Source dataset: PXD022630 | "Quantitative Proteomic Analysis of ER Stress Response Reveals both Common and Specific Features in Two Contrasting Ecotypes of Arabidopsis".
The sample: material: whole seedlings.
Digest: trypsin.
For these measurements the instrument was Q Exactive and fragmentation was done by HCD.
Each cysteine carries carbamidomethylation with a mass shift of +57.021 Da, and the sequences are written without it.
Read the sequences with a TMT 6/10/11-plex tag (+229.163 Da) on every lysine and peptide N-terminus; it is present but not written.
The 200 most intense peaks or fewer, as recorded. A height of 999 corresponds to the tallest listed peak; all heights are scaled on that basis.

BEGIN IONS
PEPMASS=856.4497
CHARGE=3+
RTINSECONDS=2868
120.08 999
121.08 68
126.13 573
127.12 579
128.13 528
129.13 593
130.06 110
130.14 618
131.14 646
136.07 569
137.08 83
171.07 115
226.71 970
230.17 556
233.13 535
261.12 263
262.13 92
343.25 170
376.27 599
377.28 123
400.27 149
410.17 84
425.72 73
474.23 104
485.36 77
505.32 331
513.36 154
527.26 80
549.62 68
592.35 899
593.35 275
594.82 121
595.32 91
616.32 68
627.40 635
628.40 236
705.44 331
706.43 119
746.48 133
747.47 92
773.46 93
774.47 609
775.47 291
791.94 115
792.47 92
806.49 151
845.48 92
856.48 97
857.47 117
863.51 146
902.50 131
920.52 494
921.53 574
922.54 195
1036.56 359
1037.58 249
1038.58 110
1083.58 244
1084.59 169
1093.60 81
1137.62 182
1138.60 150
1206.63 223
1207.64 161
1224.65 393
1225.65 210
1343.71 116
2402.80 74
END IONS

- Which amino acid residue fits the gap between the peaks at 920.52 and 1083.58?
  The gap equals 163.06 and corresponds to tyrosine (Y), which has a residue mass of 163.06.

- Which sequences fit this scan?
  * LGINFFDTSPYYGGTLSEK (99%)

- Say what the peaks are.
  376.27 y1; 505.32 y2; 592.35 y3; 705.44 y4; 806.49 y5; 863.51 y6; 920.52 y7; 1083.58 y8; 1343.71 y10; 343.25 b1; 400.27 b2; 513.36 b3; 627.40 b4; 774.47 b5; 921.53 b6; 1036.56 b7; 1137.62 b8; 1224.65 b9; 845.48 y6-H2O; 902.50 y7-H2O; 1206.63 b9-H2O; 485.36 a3; 746.48 a5; 233.13 int PY-CO; 261.12 int PY; 410.17 int FFD; 120.08 immonium F; 136.07 immonium Y; 230.17 intact tag; 126.13 tag reporter; 127.12 tag reporter; 128.13 tag reporter; 129.13 tag reporter; 130.14 tag reporter; 131.14 tag reporter; 121.08 immonium F isotope; 137.08 immonium Y isotope; 262.13 int PY isotope; 377.28 y1 isotope; 593.35 y3 isotope; 628.40 b4 isotope; 706.43 y4 isotope; 747.47 a5 isotope; 775.47 b5 isotope; 922.54 b6 isotope; 1037.58 b7 isotope; 1038.58 b7 2nd isotope; 1084.59 y8 isotope; 1138.60 b8 isotope; 1207.64 b9-H2O isotope; 1225.65 b9 isotope

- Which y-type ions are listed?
  y1, y2, y3, y4, y5, y6, y7, y8 and y10.

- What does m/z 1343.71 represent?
  Assignment for m/z 1343.71: y10, i.e. the last 10 residues (PYYGGTLSEK), charge 1+.